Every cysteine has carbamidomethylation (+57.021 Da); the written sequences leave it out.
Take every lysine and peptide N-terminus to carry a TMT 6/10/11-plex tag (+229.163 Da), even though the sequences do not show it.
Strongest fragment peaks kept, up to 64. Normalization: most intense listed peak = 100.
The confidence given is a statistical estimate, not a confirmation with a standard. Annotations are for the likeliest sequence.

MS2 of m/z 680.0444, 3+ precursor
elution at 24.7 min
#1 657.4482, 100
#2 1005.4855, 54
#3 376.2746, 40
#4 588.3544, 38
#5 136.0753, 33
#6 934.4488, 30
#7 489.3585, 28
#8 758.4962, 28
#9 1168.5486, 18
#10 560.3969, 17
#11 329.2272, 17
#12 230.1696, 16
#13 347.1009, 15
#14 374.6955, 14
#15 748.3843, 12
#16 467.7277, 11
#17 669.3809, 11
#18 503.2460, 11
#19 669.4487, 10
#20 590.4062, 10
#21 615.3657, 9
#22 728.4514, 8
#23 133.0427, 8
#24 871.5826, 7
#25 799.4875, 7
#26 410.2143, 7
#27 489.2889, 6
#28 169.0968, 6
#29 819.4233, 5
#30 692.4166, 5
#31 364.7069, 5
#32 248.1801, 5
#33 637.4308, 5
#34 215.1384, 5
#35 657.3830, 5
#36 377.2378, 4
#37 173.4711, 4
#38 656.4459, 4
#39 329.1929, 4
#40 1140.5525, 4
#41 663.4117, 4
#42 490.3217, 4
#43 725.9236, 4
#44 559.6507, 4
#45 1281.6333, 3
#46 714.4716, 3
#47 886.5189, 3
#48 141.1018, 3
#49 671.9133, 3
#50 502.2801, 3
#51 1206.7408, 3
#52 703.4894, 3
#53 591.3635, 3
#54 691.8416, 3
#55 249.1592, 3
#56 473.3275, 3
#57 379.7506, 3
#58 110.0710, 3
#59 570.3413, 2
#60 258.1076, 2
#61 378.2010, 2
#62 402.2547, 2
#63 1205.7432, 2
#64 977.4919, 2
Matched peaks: y1+ +K 376.27 | y2+ +I 489.36 | y3+ +T 590.41 | y4+ +L 703.49 | b3+ +GNT 502.28 | b4+ +L 615.37 | b5+ +L 728.45 | b6+ +A 799.49 | b7+ +S 886.52 | imm(C(cam)) 133.04 | intact tag 230.17
Assignment: GNTLLASCSSDLTIK
Est. probability: 99%
Next best: none in contention
Modifications: only the fixed ones; Elemental formula: C81[13C]8H154N20[15N]2O29S; Monoisotopic mass: 2037.1182 Da; Backbone bonds with an ion: 9 of 14; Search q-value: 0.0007; Source protein: Nuclear distribution protein PAC1 (PAC1, G0S3A8); Observed mass: 2037.111 Da; Order not fixed by the main ion series: G1-T3, C8-D11

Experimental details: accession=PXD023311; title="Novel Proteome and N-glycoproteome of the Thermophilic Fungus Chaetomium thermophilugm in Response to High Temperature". The origin of the sample is Thermochaetoides thermophila. The sample: strain: CGMCC 3.17990; material: mycelium; medium: CCM medium; time: 3 days growth; temperature: 30, 50 and 55 °C mixed in one TMT set; fraction: 11. Peptides were produced with trypsin as the protease. Measured on Q Exactive Plus (HCD).